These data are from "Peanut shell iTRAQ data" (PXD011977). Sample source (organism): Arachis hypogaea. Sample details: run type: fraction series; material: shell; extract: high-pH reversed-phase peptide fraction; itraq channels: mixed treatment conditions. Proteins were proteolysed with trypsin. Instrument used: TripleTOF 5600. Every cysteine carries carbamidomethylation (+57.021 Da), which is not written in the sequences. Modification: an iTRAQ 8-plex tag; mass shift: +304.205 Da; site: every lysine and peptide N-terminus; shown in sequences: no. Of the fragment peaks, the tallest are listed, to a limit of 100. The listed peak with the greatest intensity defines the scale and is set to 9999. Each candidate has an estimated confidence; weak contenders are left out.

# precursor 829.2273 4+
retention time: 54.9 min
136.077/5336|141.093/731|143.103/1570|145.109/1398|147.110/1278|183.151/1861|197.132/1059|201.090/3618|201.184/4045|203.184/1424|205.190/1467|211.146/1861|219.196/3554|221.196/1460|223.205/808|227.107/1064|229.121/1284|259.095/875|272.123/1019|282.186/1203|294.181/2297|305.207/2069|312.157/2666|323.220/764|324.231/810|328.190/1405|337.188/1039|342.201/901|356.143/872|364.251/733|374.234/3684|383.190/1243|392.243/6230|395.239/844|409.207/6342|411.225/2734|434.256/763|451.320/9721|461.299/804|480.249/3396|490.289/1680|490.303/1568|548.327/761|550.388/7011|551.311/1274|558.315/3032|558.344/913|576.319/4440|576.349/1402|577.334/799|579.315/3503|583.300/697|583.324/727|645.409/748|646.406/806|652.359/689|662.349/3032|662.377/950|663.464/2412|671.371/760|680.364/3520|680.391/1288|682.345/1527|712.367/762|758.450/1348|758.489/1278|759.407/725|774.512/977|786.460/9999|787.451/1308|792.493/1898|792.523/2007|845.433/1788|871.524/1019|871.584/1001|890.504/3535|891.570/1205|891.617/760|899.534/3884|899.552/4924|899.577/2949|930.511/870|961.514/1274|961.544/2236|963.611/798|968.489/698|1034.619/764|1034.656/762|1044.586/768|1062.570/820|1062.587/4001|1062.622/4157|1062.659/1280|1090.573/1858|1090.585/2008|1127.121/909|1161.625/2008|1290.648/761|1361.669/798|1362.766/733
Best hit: SPSPLLYPPVDAVTPLAEAEAVELVK (prob. 0.90)
Modified residues: only the fixed ones; Precursor mass error: +3.6 ppm; Explained intensity: 42%; Cleavages seen: 11 of 25; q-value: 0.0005; Protein: Proteasome subunit beta (Ahy_A02g006243, A0A445E9A2); Position in protein: 161-186; Organism: Arachis hypogaea; Residues the ladder does not order: P2-S3, P4-L5, P8-L16, A17-A21
Peak assignments: b5 = 786.460, y1 = 451.320, y2 = 550.388, int PPVD = 409.207, b1 = 392.243, Imm-Y = 136.077, b6 = 899.552, b3 = 576.319, b7 = 1062.622, b3-H2O = 558.315, int PLAE = 411.225, int PVD = 312.157, y3 = 663.464, int PPV = 294.181, y4 = 792.523, int PVDA = 383.190, y5 = 891.570, int AEA = 272.123, y4-H2O = 774.512, int VEL = 342.201, a2 = 461.299, b7-H2O = 1044.586, a7 = 1034.619, a3 = 548.327, int PSPLLY = 671.371, a1 = 364.251, y10 = 1362.766